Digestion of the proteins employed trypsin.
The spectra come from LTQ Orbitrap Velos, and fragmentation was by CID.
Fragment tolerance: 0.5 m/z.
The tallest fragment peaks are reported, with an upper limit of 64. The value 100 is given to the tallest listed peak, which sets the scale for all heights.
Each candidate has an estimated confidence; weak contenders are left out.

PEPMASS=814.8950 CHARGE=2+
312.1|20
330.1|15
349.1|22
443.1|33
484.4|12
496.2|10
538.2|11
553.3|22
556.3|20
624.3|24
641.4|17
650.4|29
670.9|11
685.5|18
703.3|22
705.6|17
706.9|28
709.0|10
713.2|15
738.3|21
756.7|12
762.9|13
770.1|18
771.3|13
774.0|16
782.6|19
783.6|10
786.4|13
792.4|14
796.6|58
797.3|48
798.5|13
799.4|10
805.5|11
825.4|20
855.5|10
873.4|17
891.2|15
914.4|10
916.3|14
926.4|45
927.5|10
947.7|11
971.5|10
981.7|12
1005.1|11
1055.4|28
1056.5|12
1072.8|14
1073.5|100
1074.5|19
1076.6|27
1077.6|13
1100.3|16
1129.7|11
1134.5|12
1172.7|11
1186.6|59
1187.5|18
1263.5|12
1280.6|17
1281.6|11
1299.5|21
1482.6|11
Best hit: DTILIM(ox)TSNAGFSDK, 0.99
Molecular formula: C69H113N17O26S; Monoisotopic mass: 1627.7763 Da; Precursor mass error: -0.5 ppm; Matched intensity: 54%; Bonds covered: 12 of 14; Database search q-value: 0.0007; Precursor neutral mass: 1627.775 Da; Order not shown by the fragments: D1-T2, S13-D14
Fragment assignments:
312.1|20 [b3-H2O]
330.1|15 [b3]
349.1|22 [y3]
443.1|33 [b4]
484.4|12 [unassigned]
496.2|10 [y4]
538.2|11 [unassigned]
553.3|22 [y5]
556.3|20 [b5]
624.3|24 [y6]
641.4|17 [unassigned]
650.4|29 [y12²⁺]
670.9|11 [unassigned]
685.5|18 [unassigned]
703.3|22 [b6]
705.6|17 [unassigned]
706.9|28 [y13²⁺]
709.0|10 [unassigned]
713.2|15 [unassigned]
738.3|21 [y7]
756.7|12 [unassigned]
762.9|13 [unassigned]
770.1|18 [unassigned]
771.3|13 [unassigned]
774.0|16 [unassigned]
782.6|19 [unassigned]
783.6|10 [unassigned]
786.4|13 [b7-H2O]
792.4|14 [unassigned]
796.6|58 [unassigned]
797.3|48 [unassigned]
798.5|13 [unassigned]
799.4|10 [unassigned]
805.5|11 [unassigned]
825.4|20 [y8]
855.5|10 [unassigned]
873.4|17 [b8-H2O]
891.2|15 [unassigned]
914.4|10 [unassigned]
916.3|14 [unassigned]
926.4|45 [y9]
927.5|10 [y9 isotope]
947.7|11 [unassigned]
971.5|10 [unassigned]
981.7|12 [unassigned]
1005.1|11 [unassigned]
1055.4|28 [unassigned]
1056.5|12 [unassigned]
1072.8|14 [unassigned]
1073.5|100 [y10]
1074.5|19 [y10 isotope]
1076.6|27 [b10]
1077.6|13 [b10 isotope]
1100.3|16 [unassigned]
1129.7|11 [unassigned]
1134.5|12 [unassigned]
1172.7|11 [unassigned]
1186.6|59 [y11]
1187.5|18 [y11 isotope]
1263.5|12 [b12-NH3]
1280.6|17 [b12]
1281.6|11 [unassigned]
1299.5|21 [y12]
1482.6|11 [b14]